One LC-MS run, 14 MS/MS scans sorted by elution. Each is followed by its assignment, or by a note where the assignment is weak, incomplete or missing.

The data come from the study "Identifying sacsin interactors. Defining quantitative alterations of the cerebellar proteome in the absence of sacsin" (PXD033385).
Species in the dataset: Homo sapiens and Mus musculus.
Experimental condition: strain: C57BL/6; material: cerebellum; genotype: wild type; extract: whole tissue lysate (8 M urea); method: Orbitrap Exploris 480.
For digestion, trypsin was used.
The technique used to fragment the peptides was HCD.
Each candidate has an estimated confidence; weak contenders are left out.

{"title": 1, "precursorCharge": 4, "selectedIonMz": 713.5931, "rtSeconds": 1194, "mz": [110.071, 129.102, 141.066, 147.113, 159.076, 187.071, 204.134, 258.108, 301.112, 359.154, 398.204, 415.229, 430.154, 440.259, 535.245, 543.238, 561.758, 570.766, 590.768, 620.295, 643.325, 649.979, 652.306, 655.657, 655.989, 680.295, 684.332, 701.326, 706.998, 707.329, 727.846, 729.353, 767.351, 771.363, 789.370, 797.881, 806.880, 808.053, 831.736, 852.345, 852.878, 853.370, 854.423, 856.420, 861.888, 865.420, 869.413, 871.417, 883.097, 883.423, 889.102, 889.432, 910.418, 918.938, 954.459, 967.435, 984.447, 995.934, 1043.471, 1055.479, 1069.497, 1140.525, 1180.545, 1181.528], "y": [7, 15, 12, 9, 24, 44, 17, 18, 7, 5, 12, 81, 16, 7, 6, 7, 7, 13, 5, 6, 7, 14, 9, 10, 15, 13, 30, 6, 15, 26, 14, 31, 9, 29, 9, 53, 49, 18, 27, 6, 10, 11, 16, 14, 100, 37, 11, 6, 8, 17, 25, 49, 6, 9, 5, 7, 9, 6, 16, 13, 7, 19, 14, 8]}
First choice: GEATAERPGEAAVASSPSKANGQEN[Deamidated]GHVK with an M+1 precursor
P(correct): 85%
Share of listed intensity explained: 26%
Organism: Mus musculus
Precursor neutral mass: 2850.343 Da (M+1 peak)
Identified fragments:
y16-NH3(2+): 797.881
b2: 187.071
y6: 684.332
a2: 159.076
b12: 1140.525
b3: 258.108
int GQEN[Deamidated]: 430.154
y1-H2O: 129.102
b12(2+): 570.766
b9: 869.413
y1: 147.113
b12-H2O(2+): 561.758
immonium H: 110.071
y4: 440.259
b11: 1069.497
b13(2+): 620.295
b11(2+): 535.245
b4: 359.154

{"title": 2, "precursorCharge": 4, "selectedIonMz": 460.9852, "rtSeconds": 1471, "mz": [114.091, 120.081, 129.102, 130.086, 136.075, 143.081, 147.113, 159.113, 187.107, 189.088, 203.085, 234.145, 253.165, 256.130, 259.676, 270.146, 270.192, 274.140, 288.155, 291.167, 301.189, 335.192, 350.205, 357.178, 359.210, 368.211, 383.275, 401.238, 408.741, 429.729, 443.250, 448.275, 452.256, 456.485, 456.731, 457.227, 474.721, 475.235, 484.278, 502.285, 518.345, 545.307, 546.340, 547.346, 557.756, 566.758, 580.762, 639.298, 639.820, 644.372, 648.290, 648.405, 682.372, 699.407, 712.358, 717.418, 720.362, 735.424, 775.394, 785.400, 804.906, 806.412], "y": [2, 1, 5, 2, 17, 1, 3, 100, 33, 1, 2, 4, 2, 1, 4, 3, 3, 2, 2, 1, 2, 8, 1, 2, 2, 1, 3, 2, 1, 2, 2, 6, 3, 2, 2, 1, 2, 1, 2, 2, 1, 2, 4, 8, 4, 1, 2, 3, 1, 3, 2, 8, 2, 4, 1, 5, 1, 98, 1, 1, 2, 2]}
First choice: LRIYYT[Dehydrated]TERDEQGSK
P(correct): 15%
Also possible: LRIYYTT[Dehydrated]ERDEQGSK, probability 15%
Too few site-determining ions to place the modification firmly.
Precursor neutral mass: 1839.912 Da
Identified fragments for the leading candidate:
immonium Y: 136.075
y1-H2O: 129.102
b4: 546.340
y2: 234.145
y10-H2O(2+): 557.756
y1: 147.113
b3: 383.275
b2: 270.192
y11-H2O(2+): 639.298
y1-NH3: 130.086
y11(2+): 648.290
y3-NH3: 274.140
parent-NH3(4+): 456.731
b2-NH3: 253.165
parent-H2O(4+): 456.485
y8(2+): 474.721
y3: 291.167
a4: 518.345
y10(2+): 566.758

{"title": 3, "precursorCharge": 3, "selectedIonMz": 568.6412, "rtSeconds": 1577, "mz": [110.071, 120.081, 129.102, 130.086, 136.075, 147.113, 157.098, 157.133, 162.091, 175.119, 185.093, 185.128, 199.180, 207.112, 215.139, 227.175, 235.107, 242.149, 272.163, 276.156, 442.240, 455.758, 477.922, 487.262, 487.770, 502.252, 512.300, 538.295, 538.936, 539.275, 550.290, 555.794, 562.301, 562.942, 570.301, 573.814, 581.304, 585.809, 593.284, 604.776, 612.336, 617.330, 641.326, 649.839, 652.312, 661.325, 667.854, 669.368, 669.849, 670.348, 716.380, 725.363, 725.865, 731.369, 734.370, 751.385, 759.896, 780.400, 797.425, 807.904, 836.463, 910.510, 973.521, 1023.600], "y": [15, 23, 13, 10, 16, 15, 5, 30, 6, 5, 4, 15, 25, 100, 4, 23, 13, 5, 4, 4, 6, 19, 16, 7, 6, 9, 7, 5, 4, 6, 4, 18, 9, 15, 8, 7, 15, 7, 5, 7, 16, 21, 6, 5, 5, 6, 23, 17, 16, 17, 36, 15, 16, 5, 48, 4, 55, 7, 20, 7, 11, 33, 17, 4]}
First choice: AISPTSATSSGRTPLTR with an M+1 precursor
P(correct): 99%
Share of listed intensity explained: 25%
Precursor neutral mass: 1702.902 Da (M+1 peak)
Identified fragments:
y15(2+): 759.896
y14(2+): 716.380
a2: 157.133
y13(2+): 667.854
y12(2+): 617.330
y14(3+): 477.922
b2: 185.128
parent-H2O(3+): 562.301
y11(2+): 573.814
y9(2+): 487.770
y1: 175.119
y10(2+): 538.295
b3: 272.163
y15-NH3(2+): 751.385

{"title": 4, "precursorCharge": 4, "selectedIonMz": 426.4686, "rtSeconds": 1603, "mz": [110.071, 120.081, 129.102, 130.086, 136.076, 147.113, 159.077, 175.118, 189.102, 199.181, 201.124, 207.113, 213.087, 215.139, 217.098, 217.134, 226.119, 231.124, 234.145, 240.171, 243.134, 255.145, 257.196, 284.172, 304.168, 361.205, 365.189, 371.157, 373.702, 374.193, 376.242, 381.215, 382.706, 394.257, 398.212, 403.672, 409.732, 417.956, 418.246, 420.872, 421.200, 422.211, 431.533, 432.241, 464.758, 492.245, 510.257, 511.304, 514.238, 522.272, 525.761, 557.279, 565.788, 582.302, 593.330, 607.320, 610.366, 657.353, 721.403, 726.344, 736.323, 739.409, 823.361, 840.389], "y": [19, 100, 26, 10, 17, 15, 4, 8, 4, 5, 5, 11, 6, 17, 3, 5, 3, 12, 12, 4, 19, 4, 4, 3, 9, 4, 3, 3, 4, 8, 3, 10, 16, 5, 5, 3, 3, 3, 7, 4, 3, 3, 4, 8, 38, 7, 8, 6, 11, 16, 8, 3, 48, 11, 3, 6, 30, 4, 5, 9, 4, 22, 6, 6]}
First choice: KKHPDASVNFS[Dehydrated]EFSK
P(correct): 80%
Also possible: KKHPDASVNFSE[Dehydrated]FSK, probability 5%
Too few site-determining ions to place the modification firmly.
Precursor neutral mass: 1701.845 Da
Identified fragments for the leading candidate:
immonium F: 120.081
b2(2+): 129.102
immonium H: 110.071
b7(2+): 382.706
y1: 147.113
y2: 234.145
y1-NH3: 130.086
y3: 381.215
y6: 726.344
y4: 510.257
b8(2+): 432.241
b7-NH3(2+): 374.193
y4-H2O: 492.245
int PD: 213.087
y7-NH3: 823.361
y7: 840.389
b3: 394.257
b7-H2O(2+): 373.702
b2: 257.196
int AS: 159.077
b2-NH3: 240.171
int FS[Dehydrated]-CO: 189.102
b3-H2O: 376.242
parent-NH3(4+): 422.211
int FS[Dehydrated]: 217.098
int PDAS: 371.157

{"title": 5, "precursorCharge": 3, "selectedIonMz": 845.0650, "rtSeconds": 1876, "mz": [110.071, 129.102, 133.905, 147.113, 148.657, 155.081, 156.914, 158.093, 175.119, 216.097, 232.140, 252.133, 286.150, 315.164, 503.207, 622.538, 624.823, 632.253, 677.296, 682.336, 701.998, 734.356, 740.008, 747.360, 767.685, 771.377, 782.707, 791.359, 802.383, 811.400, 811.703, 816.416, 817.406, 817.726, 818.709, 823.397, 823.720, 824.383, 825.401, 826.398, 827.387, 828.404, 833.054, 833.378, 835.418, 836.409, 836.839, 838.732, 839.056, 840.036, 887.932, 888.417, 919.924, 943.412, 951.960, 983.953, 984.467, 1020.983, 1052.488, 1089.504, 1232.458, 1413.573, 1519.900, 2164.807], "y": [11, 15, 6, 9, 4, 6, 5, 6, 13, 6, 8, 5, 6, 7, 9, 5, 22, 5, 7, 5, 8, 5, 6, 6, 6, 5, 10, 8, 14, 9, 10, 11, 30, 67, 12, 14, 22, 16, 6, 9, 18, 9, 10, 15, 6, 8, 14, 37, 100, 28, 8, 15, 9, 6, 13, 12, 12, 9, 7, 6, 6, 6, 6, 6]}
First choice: QSVNHQM[Oxidation]AQEDAQRLYQAGEGR with an M+1 precursor
P(correct): 85%
Share of listed intensity explained: 31%
Organism: Mus musculus
Precursor neutral mass: 2532.173 Da (M+1 peak)
Identified fragments:
parent-NH3(3+): 839.056
y11(2+): 624.823
parent-CH4SO(3+): 823.397
y1: 175.119
y17-CH4SO(2+): 951.960
y17(2+): 983.953
immonium H: 110.071
y16(2+): 919.924
y2: 232.140
b6-NH3: 677.296
y18(2+): 1052.488
b3: 315.164
y1-NH3: 158.093
y19(3+): 740.008
b2: 216.097
y12(2+): 682.336

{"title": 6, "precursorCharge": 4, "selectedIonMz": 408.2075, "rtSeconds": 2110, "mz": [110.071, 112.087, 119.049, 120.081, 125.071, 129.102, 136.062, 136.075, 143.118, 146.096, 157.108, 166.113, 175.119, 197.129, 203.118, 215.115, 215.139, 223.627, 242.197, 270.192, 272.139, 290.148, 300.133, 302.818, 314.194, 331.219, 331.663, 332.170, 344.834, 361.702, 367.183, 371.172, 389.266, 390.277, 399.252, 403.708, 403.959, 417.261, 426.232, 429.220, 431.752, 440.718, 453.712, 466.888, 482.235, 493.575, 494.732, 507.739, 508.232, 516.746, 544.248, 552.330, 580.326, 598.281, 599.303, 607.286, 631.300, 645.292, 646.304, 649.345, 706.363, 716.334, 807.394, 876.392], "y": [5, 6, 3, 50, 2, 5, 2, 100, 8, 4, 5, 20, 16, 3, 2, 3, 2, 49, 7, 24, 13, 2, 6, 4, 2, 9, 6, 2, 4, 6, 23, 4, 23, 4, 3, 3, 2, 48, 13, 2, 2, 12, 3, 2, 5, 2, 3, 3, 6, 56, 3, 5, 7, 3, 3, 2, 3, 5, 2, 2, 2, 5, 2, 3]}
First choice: RLFYST[Dehydrated]FATDDRR
P(correct): 85%
Share of listed intensity explained: 79%
Organism: Mus musculus
Precursor neutral mass: 1628.801 Da
Identified fragments:
immonium Y: 136.075
y9-H2O(2+): 516.746
immonium F: 120.081
y3(2+): 223.627
b3: 417.261
b2: 270.192
y6(2+): 367.183
a3: 389.266
y2(2+): 166.113
y1: 175.119
y7(2+): 440.718
y2: 331.219
a2: 242.197
b4: 580.326
y5(2+): 331.663
immonium R-NH3: 112.087
a4: 552.330
y5-NH3: 645.292
y6-NH3: 716.334
y1-H2O: 157.108
y8(2+): 482.235
y3-NH3(2+): 215.115
parent-H2O(4+): 403.708
y4-NH3: 544.248
y10-H2O(2+): 598.281
b3-H2O: 399.252
parent-H2O(4+) isotope: 403.959
b5-H2O: 649.345
y3-NH3: 429.220
y2-NH3: 314.194
y10(2+): 607.286

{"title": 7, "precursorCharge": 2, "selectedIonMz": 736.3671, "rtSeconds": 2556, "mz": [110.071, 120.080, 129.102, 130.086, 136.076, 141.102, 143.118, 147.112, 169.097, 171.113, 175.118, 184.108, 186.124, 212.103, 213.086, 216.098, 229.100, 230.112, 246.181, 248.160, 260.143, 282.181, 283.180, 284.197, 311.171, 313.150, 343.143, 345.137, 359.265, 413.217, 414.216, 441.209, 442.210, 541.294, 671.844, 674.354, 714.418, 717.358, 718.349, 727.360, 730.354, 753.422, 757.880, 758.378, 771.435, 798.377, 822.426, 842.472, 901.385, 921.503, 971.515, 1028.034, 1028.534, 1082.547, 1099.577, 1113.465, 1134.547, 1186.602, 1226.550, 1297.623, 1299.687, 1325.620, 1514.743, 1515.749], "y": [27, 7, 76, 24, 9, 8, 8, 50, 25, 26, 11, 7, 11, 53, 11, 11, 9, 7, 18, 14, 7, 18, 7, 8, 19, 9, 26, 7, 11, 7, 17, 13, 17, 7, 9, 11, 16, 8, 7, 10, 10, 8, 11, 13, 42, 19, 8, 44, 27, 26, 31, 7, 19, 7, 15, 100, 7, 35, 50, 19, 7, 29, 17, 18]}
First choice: ERYSYVCPDLVK
P(correct): 99%
Share of listed intensity explained: 38%
Precursor neutral mass: 1470.720 Da
Identified fragments:
b9: 1113.465
y1-H2O: 129.102
y1: 147.112
b10: 1226.550
b11: 1325.620
b7: 901.385
y1-NH3: 130.086
b6: 798.377
a11: 1297.623
y2: 246.181
y6: 674.354
y3: 359.265
parent-H2O(2+): 727.360
y11(2+): 671.844
immonium Y: 136.076

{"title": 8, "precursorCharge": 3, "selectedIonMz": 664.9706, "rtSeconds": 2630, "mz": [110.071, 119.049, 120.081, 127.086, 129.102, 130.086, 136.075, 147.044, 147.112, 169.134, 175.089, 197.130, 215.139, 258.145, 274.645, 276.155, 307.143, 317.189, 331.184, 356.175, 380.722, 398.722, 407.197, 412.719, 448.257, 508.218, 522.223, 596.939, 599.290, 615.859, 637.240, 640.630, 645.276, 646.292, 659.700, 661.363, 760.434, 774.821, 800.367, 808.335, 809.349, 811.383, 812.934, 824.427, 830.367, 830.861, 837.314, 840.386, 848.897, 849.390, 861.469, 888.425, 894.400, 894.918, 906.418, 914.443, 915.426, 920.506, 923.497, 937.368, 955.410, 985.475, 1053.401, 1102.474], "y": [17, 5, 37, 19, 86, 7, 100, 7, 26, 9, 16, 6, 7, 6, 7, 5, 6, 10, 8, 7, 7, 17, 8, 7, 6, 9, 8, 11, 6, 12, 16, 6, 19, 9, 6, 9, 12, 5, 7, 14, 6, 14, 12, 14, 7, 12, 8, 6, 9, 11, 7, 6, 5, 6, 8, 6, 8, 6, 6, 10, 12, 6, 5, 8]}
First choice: AMKLEDEAFFYHSNC[Carbamidomethyl]K with an M+3 precursor
P(correct): 99%
Share of listed intensity explained: 49%
Organism: Mus musculus
Precursor neutral mass: 1991.890 Da (M+3 peak)
Identified fragments:
immonium Y: 136.075
y1-H2O: 129.102
immonium F: 120.081
y1: 147.112
y5: 645.276
immonium H: 110.071
a2: 175.089
y6: 808.335
y7: 955.410
y4: 508.218
y8: 1102.474
b3: 331.184
y13(2+): 830.367
y1-NH3: 130.086
y2: 307.143
b8: 888.425
y14(2+): 894.400

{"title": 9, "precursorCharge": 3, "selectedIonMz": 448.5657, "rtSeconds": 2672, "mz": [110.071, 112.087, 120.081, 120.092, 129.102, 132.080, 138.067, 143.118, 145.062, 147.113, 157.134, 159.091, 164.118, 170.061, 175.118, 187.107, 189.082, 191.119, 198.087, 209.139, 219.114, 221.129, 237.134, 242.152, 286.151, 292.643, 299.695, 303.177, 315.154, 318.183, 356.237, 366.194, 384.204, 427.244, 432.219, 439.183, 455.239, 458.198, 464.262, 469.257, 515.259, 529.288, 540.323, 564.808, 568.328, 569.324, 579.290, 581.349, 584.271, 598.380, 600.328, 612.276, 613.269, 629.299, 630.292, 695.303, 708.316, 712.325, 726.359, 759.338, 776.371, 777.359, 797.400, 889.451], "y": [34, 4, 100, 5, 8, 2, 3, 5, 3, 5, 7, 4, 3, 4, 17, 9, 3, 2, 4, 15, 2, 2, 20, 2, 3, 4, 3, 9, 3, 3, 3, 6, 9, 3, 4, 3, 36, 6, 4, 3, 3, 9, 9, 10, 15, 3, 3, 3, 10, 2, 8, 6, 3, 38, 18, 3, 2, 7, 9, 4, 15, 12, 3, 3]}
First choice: HVFALFNT[Dehydrated]EQR
P(correct): 65%
Also possible: HVFAIFNT[Dehydrated]EQR, probability 25%
The sequence fits with Ile and with Leu.
Precursor neutral mass: 1342.675 Da
Identified fragments for the leading candidate:
immonium F: 120.081
y5: 629.299
b4: 455.239
immonium H: 110.071
b2: 237.134
y1: 175.118
y6: 776.371
a2: 209.139
b5: 568.328
y2: 303.177
b3: 384.204
b3-H2O: 366.194
y5-NH3: 612.276
int NT[Dehydrated]: 198.087
y6-NH3: 759.338
immonium R-NH3: 112.087
y3: 432.219
y4: 515.259
int VFA: 318.183
y7: 889.451
y2-NH3: 286.151
a4: 427.244
y5(2+): 315.154
int FA-CO: 191.119
int FA: 219.114

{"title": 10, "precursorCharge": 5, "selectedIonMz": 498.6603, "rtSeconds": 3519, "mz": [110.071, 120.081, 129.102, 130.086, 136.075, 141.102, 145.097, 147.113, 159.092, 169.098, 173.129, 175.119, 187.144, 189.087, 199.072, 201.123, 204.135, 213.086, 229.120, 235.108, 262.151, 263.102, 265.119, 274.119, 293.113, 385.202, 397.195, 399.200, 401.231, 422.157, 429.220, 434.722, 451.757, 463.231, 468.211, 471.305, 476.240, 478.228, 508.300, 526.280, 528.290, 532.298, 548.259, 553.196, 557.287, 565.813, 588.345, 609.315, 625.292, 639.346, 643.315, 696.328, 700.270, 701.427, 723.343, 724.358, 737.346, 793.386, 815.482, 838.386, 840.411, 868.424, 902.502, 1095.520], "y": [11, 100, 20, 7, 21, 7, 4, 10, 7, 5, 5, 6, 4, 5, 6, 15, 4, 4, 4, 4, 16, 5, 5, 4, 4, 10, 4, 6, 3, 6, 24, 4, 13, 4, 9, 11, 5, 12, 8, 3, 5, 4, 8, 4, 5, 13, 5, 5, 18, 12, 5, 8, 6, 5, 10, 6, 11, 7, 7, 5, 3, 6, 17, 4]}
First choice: RGTGGVDT[Dehydrated]AATGSVFDISNLDRLGK
P(correct): 85%
Share of listed intensity explained: 56%
Organism: Mus musculus
Precursor neutral mass: 2488.265 Da
Identified fragments:
immonium F: 120.081
b5: 429.220
y1-H2O: 129.102
y8: 902.502
int IS: 201.123
y10(2+): 565.813
y8(2+): 451.757
y11(2+): 639.346
y1: 147.113
y9(2+): 508.300
b13-H2O(2+): 548.259
y1-NH3: 130.086
y7: 815.482
b9(2+): 399.200
int DT[Dehydrated]: 199.072
b10: 868.424
int FD: 263.102
y6: 701.427
b7: 643.315
y5: 588.345
int IS-CO: 173.129
b6: 528.290
b11-H2O(2+): 476.240
int FD-CO: 235.108
y2: 204.135
int DI: 229.120
b13-H2O: 1095.520
b10(2+): 434.722

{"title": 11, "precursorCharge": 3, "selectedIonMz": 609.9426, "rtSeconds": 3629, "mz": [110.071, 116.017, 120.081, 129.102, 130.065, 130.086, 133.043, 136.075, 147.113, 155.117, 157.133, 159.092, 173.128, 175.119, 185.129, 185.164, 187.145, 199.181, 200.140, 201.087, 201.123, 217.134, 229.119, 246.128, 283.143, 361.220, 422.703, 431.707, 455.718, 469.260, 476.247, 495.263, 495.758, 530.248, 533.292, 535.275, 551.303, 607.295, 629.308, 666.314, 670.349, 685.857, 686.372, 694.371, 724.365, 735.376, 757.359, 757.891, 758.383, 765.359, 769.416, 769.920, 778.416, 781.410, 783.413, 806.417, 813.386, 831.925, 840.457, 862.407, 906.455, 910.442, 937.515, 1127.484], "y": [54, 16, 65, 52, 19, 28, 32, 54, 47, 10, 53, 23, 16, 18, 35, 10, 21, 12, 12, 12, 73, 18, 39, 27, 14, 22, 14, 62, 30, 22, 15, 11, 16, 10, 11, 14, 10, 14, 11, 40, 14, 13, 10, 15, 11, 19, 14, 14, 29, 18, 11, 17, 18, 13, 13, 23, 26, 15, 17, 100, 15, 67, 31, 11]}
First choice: ALAEEWGC[Carbamidomethyl]PFMETSAK with an M+1 precursor
P(correct): 99%
Share of listed intensity explained: 39%
Precursor neutral mass: 1826.806 Da (M+1 peak)
Identified fragments:
y2-NH3: 201.123
y8: 910.442
immonium F: 120.081
a2: 157.133
y1-H2O: 129.102
y1: 147.113
y6: 666.314
b2: 185.129
immonium C(cam): 133.043
y8(2+): 455.718
y1-NH3: 130.086
y7: 813.386
immonium W: 159.092
b7: 757.359
y5: 535.275
y2-H2O: 200.140
y10: 1127.484

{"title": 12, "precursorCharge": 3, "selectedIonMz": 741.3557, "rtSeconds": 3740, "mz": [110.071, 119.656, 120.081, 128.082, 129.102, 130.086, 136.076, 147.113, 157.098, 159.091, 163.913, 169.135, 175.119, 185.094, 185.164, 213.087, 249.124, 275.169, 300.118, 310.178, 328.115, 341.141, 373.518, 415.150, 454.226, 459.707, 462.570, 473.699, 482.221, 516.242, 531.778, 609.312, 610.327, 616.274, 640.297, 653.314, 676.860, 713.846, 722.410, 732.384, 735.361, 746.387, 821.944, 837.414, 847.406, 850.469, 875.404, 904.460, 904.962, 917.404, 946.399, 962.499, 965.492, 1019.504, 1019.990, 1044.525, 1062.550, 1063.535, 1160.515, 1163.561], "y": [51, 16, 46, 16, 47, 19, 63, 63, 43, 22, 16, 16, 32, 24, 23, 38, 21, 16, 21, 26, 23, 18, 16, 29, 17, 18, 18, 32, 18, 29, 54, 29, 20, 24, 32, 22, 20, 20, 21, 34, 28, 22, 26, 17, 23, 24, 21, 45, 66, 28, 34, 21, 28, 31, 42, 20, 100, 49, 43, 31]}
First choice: SPDDPS[Formyl]RYITPDQLADLYK
P(correct): 80%
Also possible: SPDDPSRYIT[Formyl]PDQLADLYK, probability 5%
Too few site-determining ions to place the modification firmly.
Organism: Mus musculus
Precursor neutral mass: 2221.045 Da
Identified fragments for the leading candidate:
y9: 1062.550
y15(2+) isotope: 904.962
y1: 147.113
immonium Y: 136.076
y9(2+): 531.778
y1-H2O: 129.102
y15(2+): 904.460
a2: 157.098
b10: 1160.515
int PD: 213.087
b8: 946.399
int PDQLAD: 640.297
b8(2+): 473.699
y17(2+): 1019.504
b4: 415.150
y5: 609.312
parent-H2O(3+): 735.361
y8: 965.492
y2: 310.178
b2: 185.094
y7: 850.469
int PDD: 328.115
int PS[Formyl]RYIT: 746.387
y6: 722.410
b3: 300.118
y9-H2O: 1044.525
y1-NH3: 130.086

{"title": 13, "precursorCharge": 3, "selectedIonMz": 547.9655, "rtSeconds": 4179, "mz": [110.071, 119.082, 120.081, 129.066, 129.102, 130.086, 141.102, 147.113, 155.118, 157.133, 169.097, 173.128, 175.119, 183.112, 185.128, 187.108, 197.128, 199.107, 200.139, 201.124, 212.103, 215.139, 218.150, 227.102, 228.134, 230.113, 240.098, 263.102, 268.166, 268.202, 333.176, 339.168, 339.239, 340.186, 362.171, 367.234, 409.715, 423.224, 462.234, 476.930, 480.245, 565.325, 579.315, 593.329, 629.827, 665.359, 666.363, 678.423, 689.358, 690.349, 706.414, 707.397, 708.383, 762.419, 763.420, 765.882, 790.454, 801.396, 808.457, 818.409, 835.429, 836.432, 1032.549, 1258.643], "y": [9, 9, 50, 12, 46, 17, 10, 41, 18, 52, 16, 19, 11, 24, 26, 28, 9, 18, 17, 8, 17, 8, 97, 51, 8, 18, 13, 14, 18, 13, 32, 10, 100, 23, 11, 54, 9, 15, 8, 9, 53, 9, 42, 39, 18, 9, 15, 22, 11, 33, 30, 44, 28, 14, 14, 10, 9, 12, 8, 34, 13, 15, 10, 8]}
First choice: no confident match
Precursor neutral mass: 1640.875 Da

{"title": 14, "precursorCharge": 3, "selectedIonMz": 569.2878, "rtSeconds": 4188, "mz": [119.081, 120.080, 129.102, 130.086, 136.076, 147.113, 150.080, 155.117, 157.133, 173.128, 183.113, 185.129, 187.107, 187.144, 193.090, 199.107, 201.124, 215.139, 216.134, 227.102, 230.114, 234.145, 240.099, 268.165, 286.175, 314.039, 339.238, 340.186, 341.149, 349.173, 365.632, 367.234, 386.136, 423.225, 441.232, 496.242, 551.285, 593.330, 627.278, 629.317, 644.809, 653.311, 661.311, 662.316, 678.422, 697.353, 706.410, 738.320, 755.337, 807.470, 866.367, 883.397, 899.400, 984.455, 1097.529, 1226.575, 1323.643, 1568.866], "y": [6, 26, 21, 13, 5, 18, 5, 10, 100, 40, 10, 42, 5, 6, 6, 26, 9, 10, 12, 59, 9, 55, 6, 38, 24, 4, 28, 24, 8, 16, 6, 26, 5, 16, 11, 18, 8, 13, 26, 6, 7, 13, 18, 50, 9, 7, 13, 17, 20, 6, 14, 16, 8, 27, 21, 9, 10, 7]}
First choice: ALT[Dehydrated]VP[Oxidation]ELTQQMFDSK
P(correct): 90%
Share of listed intensity explained: 60%
Precursor neutral mass: 1704.842 Da
Identified fragments:
a2: 157.133
y2: 234.145
b2: 185.129
b3: 268.165
a4: 339.238
y8: 984.455
y5: 627.278
immonium F: 120.080
b4: 367.234
y9: 1097.529
y1-H2O: 129.102
y6: 755.337
y1: 147.113
y11-H2O(2+): 661.311
y4: 496.242
y6-NH3: 738.320
y3: 349.173
y7: 883.397
y7-NH3: 866.367
y1-NH3: 130.086
y2-H2O: 216.134
int T[Dehydrated]V-CO: 155.117
int LT: 215.139
int T[Dehydrated]V: 183.113
y10: 1226.575
int TQ: 230.114
int LT-CO: 187.144